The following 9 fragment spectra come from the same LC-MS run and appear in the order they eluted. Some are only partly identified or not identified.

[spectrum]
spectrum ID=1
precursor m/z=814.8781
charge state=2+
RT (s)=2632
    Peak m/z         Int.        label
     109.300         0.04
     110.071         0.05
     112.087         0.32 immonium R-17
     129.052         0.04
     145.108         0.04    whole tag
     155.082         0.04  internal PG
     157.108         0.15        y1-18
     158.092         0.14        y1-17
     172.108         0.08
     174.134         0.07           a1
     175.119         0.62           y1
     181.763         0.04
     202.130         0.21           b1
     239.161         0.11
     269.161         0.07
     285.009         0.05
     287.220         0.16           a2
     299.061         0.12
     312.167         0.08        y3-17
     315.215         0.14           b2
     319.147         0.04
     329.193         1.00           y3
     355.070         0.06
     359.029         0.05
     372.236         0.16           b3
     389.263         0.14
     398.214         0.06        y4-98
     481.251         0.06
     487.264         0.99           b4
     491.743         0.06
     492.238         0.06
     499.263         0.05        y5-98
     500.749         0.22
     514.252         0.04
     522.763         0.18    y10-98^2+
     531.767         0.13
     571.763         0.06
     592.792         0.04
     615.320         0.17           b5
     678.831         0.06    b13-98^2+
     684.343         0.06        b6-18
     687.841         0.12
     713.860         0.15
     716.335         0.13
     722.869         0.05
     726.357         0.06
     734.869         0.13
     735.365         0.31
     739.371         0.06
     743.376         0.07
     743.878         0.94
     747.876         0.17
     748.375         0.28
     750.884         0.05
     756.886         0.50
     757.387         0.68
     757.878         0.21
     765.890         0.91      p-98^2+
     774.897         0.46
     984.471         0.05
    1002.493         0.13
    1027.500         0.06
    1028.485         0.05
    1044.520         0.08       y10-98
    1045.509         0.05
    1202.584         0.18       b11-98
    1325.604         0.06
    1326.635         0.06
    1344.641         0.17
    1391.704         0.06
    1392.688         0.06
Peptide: [iTRAQ4plex]-GLGDQSSSRTS[Phospho]PGR
Match probability: 85%
Other possibilities: [iTRAQ4plex]-GLGDQS[Phospho]SSRTSPGR (prob. 5%); [iTRAQ4plex]-GLGDQSS[Phospho]SRTSPGR (prob. 5%)
These differ only in where the modification sits.

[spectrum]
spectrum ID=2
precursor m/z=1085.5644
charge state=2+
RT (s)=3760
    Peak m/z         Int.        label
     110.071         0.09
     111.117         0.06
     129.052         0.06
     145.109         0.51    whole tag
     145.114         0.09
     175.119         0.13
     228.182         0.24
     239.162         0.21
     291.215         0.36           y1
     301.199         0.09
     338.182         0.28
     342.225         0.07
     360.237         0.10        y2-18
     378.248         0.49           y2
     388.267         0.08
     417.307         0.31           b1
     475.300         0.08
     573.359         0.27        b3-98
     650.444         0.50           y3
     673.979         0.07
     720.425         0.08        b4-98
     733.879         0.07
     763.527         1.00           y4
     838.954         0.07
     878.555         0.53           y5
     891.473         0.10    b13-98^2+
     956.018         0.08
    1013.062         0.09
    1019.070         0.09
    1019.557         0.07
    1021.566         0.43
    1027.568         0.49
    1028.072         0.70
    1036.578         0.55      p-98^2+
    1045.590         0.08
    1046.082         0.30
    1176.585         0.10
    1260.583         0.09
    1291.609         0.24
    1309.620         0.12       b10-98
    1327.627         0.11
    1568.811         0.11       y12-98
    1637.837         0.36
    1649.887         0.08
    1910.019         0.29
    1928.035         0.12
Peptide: [iTRAQ4plex]-K[iTRAQ4plex]SS[Phospho]FSNSADDIK[iTRAQ4plex]SK[iTRAQ4plex]
Match probability: 40%
Other possibilities: [iTRAQ4plex]-K[iTRAQ4plex]SSFS[Phospho]NSADDIK[iTRAQ4plex]SK[iTRAQ4plex] (prob. 25%); [iTRAQ4plex]-K[iTRAQ4plex]SSFSNS[Phospho]ADDIK[iTRAQ4plex]SK[iTRAQ4plex] (prob. 25%); [iTRAQ4plex]-K[iTRAQ4plex]S[Phospho]SFSNSADDIK[iTRAQ4plex]SK[iTRAQ4plex] (prob. 5%)
These differ only in where the modification sits.

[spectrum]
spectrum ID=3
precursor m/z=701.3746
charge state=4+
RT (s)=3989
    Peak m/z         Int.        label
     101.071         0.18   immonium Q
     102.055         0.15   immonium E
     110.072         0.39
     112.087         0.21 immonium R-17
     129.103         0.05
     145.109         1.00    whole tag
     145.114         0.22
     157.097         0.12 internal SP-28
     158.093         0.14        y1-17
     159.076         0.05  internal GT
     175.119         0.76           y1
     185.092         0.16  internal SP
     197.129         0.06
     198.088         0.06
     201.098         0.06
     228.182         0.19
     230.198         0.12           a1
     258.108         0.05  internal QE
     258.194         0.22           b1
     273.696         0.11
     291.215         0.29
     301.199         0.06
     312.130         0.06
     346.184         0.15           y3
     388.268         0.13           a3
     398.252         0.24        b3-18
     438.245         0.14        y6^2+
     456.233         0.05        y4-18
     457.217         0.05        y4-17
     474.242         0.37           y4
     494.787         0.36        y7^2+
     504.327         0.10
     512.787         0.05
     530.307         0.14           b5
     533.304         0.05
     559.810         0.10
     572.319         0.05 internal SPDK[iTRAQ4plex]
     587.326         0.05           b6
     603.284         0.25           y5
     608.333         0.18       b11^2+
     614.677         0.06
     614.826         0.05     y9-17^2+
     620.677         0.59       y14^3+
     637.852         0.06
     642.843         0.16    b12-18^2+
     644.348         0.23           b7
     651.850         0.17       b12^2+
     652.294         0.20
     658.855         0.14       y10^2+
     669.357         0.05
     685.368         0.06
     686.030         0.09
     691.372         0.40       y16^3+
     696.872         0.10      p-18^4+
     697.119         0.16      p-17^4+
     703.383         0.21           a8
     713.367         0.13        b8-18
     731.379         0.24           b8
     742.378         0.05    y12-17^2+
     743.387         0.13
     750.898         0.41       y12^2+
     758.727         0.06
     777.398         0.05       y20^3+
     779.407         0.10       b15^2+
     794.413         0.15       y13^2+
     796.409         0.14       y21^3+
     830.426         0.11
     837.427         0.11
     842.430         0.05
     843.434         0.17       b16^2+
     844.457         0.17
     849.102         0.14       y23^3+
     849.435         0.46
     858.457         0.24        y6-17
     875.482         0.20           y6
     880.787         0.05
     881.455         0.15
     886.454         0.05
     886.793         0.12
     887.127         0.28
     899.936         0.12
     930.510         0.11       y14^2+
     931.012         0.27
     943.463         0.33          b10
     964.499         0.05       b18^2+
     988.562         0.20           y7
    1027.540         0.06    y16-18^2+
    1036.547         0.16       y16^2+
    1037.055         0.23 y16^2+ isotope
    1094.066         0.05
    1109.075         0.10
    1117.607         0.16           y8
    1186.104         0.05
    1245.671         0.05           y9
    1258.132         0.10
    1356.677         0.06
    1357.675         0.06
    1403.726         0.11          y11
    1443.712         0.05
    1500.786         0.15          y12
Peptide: [iTRAQ4plex]-LGTGGGGSPDK[iTRAQ4plex]SPSAQELK[iTRAQ4plex]EQGNR
Match probability: 99%

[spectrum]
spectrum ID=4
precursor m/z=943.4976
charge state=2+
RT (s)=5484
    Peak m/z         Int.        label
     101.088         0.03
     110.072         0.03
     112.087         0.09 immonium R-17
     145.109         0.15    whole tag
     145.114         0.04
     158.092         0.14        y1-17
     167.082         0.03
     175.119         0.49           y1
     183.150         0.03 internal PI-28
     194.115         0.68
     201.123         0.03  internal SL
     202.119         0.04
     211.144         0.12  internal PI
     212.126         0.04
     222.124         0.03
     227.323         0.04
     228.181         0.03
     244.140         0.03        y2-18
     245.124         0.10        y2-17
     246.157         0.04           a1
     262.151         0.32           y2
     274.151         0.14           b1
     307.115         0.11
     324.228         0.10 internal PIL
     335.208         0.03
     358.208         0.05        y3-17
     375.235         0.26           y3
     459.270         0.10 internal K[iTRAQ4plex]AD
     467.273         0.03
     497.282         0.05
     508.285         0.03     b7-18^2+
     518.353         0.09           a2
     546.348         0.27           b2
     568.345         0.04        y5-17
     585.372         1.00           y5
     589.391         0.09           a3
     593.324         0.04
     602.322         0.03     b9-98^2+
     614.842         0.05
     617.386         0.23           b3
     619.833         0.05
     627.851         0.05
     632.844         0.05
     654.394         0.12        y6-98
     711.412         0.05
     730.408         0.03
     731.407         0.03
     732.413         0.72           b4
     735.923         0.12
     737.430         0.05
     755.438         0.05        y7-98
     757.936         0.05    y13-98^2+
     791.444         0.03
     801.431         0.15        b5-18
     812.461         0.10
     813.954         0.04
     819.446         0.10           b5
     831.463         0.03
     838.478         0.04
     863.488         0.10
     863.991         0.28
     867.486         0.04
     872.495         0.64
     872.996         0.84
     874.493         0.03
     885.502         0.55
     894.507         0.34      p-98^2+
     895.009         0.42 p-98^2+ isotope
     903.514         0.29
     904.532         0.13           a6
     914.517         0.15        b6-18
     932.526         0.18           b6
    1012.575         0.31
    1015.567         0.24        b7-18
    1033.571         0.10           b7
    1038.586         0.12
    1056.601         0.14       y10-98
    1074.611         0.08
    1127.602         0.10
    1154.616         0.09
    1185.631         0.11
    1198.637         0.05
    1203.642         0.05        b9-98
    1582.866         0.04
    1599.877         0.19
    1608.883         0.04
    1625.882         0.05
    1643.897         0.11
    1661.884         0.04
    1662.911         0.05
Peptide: [iTRAQ4plex]-EK[iTRAQ4plex]ADSLTTS[Phospho]PILSR
Match probability: 98%

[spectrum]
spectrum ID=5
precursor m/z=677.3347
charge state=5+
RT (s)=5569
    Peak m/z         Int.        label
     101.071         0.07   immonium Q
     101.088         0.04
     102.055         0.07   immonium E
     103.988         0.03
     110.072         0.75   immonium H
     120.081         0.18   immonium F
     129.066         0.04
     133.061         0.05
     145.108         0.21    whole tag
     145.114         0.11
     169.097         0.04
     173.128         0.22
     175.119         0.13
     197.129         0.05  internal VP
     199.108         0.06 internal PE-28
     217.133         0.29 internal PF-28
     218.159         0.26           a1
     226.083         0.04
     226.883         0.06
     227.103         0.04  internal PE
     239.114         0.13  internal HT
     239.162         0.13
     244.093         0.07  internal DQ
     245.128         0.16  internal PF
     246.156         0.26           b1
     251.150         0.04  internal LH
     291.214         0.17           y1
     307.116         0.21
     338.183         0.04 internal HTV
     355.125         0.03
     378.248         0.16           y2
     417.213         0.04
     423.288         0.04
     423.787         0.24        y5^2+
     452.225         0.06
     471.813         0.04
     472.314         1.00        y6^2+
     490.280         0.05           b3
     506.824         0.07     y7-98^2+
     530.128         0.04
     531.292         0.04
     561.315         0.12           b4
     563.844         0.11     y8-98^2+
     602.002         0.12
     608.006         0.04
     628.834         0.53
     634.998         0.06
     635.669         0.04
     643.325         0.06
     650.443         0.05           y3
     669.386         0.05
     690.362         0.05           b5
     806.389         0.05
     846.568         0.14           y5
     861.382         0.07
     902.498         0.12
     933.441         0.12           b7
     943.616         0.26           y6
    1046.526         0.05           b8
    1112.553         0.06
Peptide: [iTRAQ4plex]-TPFAEDQLHTVPERS[Phospho]PENS[Phospho]PPVK[iTRAQ4plex]SK[iTRAQ4plex]
Match probability: 70%
Other possibilities: [iTRAQ4plex]-TPFAEDQLHT[Phospho]VPERSPENS[Phospho]PPVK[iTRAQ4plex]SK[iTRAQ4plex] (prob. 25%)
These differ only in where the modification sits.

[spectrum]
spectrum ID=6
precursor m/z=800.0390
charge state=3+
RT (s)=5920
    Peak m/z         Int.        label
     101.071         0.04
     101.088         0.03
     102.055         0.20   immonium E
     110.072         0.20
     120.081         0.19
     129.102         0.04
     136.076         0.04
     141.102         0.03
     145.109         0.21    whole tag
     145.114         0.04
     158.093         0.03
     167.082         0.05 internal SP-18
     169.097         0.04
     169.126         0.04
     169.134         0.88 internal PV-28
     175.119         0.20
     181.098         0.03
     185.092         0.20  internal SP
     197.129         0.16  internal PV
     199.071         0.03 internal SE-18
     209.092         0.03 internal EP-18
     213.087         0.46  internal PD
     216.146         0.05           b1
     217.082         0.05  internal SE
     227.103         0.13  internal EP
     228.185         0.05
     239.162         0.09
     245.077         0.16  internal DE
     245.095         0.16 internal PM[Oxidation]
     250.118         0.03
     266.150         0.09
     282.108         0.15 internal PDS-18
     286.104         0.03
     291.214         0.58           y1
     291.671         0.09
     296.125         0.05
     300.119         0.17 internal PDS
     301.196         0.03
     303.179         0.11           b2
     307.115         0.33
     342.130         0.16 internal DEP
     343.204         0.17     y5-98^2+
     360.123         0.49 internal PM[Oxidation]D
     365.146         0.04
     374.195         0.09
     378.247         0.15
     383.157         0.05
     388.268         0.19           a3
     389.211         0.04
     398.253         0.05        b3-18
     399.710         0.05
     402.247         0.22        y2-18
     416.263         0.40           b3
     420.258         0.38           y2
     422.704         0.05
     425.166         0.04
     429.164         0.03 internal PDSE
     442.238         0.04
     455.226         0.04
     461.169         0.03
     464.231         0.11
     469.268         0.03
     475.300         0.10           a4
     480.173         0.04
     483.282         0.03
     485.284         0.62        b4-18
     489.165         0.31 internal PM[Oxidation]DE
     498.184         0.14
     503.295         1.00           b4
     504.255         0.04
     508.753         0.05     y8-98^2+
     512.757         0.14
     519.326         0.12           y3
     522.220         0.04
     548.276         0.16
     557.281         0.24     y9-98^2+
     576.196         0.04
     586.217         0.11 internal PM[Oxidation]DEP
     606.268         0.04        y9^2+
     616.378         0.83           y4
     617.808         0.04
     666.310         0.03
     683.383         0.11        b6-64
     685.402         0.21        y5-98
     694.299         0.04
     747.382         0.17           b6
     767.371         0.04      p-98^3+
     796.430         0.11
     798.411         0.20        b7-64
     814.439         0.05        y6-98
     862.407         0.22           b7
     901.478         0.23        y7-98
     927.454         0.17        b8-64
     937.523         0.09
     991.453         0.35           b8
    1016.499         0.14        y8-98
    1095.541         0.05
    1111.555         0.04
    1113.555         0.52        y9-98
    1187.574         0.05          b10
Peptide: [iTRAQ4plex]-ASLSPM[Oxidation]DEPVPDSES[Phospho]PVEK[iTRAQ4plex]
Match probability: 99%

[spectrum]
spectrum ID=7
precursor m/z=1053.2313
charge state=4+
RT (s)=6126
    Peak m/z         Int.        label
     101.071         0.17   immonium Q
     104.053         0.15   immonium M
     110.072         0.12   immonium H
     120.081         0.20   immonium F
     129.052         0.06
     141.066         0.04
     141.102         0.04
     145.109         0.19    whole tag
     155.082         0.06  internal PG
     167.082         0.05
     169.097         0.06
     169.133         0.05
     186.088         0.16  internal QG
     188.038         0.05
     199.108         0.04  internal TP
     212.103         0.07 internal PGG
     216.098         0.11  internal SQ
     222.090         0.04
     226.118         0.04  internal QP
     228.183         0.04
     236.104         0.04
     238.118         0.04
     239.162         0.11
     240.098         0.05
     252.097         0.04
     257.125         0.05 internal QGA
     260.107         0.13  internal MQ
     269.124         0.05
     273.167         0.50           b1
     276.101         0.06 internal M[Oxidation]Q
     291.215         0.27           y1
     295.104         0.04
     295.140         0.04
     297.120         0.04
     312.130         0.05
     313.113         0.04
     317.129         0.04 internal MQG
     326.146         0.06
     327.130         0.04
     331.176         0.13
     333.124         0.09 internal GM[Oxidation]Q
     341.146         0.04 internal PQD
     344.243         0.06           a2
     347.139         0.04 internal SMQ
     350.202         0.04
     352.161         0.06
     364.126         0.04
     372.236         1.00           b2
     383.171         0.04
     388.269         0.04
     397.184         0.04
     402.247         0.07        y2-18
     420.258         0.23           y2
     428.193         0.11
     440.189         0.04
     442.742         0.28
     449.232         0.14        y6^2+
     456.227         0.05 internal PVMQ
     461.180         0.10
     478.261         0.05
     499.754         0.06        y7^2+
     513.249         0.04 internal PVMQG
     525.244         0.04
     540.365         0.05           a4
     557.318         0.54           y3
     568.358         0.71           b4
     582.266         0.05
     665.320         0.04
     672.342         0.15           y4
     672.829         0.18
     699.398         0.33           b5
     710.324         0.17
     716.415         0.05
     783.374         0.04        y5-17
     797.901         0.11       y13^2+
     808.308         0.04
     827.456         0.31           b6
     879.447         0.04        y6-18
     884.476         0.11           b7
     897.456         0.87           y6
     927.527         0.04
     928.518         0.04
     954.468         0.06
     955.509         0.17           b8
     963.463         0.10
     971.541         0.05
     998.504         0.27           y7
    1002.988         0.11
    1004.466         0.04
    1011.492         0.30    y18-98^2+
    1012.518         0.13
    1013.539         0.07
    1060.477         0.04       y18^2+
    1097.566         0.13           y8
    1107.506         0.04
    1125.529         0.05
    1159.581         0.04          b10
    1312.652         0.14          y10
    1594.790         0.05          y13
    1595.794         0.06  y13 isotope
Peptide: [iTRAQ4plex]-QVPVMQGAGM[Oxidation]QGASMQGGSQPGGFS[Phospho]PGQSQVTPQDHEK[iTRAQ4plex]
Match probability: 95%

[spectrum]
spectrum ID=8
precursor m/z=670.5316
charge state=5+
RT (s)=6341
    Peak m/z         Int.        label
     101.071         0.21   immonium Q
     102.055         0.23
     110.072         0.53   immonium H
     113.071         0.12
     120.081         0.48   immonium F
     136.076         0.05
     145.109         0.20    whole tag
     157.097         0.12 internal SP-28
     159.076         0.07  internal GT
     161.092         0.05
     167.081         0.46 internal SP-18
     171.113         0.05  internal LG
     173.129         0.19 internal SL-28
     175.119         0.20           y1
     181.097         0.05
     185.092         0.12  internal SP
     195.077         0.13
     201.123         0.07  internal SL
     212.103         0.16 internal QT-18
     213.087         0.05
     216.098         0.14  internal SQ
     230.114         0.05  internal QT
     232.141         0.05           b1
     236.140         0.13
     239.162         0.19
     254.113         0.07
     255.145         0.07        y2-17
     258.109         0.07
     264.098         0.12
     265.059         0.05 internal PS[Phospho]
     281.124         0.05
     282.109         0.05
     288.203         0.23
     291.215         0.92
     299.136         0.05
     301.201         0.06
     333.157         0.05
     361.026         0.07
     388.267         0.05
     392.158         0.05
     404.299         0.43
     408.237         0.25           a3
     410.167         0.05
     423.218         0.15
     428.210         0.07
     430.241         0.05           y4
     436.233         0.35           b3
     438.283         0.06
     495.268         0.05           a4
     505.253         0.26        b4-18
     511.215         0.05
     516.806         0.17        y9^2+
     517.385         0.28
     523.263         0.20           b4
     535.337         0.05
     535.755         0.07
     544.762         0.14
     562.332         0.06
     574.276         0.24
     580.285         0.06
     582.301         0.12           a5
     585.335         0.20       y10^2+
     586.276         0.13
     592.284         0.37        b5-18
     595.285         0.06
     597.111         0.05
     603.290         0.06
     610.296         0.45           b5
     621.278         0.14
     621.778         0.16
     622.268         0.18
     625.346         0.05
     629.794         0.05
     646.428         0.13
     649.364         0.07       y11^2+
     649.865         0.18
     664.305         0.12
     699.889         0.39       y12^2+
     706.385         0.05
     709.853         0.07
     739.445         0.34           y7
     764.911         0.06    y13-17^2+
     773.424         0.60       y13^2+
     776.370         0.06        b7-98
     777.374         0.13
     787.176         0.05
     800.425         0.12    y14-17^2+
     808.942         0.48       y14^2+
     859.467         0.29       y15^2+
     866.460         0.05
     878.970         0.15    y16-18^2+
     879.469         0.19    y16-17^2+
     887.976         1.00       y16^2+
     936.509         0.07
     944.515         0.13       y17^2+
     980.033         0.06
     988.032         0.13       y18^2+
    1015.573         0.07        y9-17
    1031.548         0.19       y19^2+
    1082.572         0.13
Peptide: [iTRAQ4plex]-SGFSSPS[Phospho]PSQTSSLGTAFTQHHRPVITGPR
Match probability: 75%
Other possibilities: [iTRAQ4plex]-SGFSSPSPS[Phospho]QTSSLGTAFTQHHRPVITGPR (prob. 15%)
These differ only in where the modification sits.

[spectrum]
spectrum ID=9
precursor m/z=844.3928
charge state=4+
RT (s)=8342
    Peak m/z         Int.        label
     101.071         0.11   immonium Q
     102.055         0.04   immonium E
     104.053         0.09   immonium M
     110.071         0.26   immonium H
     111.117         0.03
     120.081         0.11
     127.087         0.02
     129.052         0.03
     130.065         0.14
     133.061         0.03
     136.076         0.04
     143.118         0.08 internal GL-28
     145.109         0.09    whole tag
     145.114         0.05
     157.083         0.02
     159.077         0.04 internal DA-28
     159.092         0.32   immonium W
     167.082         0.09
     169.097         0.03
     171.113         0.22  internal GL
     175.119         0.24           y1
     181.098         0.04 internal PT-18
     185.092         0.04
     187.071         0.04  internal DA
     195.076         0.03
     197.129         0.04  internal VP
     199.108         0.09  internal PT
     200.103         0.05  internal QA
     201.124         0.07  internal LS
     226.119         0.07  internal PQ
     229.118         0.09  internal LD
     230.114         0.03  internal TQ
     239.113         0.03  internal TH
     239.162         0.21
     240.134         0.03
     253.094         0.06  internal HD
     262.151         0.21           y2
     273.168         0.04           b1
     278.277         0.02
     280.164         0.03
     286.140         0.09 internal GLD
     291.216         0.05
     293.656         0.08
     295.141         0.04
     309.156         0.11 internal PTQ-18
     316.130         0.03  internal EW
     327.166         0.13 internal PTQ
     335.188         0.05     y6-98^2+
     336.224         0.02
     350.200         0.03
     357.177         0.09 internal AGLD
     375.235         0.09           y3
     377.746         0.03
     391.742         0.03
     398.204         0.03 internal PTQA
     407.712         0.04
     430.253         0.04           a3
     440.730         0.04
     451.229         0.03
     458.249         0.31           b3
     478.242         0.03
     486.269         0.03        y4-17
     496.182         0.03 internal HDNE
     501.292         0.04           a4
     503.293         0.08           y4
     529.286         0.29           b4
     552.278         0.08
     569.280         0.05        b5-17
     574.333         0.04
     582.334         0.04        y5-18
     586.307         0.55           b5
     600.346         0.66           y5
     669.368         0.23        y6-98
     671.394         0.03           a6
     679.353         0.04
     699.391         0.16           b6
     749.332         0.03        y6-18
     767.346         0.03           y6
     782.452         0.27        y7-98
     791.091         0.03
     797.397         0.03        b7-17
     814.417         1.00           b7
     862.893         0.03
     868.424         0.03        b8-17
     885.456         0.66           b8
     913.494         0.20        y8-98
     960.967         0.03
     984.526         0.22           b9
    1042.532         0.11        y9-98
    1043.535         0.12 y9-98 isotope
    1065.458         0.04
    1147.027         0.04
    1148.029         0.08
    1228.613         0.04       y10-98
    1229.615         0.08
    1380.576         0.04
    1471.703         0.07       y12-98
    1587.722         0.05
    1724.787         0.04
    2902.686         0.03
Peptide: [iTRAQ4plex]-QGQAGLDAVPTQAATHDNEWEMLS[Phospho]PQLSR
Match probability: 99%

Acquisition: Organism of origin: Mus musculus. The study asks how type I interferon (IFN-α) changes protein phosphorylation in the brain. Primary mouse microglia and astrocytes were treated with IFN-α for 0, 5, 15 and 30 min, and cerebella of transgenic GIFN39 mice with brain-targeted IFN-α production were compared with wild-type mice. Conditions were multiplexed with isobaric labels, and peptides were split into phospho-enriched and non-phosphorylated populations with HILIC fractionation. Experimental condition: material: primary astrocytes; extract: singly phosphorylated peptides; fraction: 2. Cleavage enzyme: trypsin. The experiment used Q Exactive as its mass spectrometer.